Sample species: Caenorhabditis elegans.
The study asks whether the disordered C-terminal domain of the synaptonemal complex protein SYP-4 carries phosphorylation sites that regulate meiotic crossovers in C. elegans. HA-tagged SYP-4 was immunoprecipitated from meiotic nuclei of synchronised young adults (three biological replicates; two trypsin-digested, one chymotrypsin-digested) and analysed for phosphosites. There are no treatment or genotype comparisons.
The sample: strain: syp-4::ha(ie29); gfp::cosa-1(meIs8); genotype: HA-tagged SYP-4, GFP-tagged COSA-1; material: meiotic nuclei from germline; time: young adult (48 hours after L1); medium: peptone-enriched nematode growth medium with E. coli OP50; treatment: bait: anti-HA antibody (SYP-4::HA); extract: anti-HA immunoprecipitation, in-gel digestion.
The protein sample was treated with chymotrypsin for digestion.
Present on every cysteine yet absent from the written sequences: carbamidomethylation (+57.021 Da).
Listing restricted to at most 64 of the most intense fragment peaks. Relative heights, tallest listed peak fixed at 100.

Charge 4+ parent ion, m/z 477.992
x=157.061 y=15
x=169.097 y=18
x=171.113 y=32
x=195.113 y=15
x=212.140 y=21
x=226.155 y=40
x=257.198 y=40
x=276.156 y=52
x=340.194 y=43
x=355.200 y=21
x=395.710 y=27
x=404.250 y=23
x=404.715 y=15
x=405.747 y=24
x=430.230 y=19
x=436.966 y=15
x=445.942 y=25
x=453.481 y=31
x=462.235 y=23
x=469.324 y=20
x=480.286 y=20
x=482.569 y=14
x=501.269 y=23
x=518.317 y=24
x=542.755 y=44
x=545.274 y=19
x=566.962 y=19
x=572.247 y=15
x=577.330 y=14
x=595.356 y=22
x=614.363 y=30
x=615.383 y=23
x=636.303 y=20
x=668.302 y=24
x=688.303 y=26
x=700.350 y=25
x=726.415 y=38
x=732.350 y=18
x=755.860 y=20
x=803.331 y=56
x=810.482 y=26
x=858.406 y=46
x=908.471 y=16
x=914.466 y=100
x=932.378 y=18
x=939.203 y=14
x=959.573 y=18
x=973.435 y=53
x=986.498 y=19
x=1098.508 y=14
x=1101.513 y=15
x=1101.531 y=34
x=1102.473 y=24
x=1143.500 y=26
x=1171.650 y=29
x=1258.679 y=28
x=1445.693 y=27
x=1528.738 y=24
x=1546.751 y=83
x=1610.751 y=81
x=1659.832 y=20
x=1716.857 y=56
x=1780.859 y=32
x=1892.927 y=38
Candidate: KGITGRNSGDDEM(ox)KKKE
ID confidence: 0.90
Theoretical neutral mass: 1907.9371 Da
Intensity explained: 35%
Backbone bonds with an ion: 7 of 16
Protein: PSP proline-rich domain-containing protein (CELE_Y34D9A.7, Q9N457)
Location: 398-414
Taxon: Caenorhabditis elegans
Precursor neutral mass: 1907.939 Da
Order not shown by the fragments: G2-I3, T4-D10, M13-K14, K16-E17
Annotated peaks: 276.156 = y2, 404.250 = y3, 340.194 = y5++, 404.715 = y6++, 462.235 = y7++, 1610.751 = y14, 1780.859 = y16, 986.498 = b10, 1101.531 = b11, 545.274 = b15+++, 615.383 = y5-CH4SO, 395.710 = y6-H2O++, 430.230 = y7-CH4SO++, 1445.693 = y13-CH4SO, 1546.751 = y14-CH4SO, 1659.832 = y15-CH4SO, 1716.857 = y16-CH4SO, 169.097 = b2-NH3, 542.755 = b11-NH3++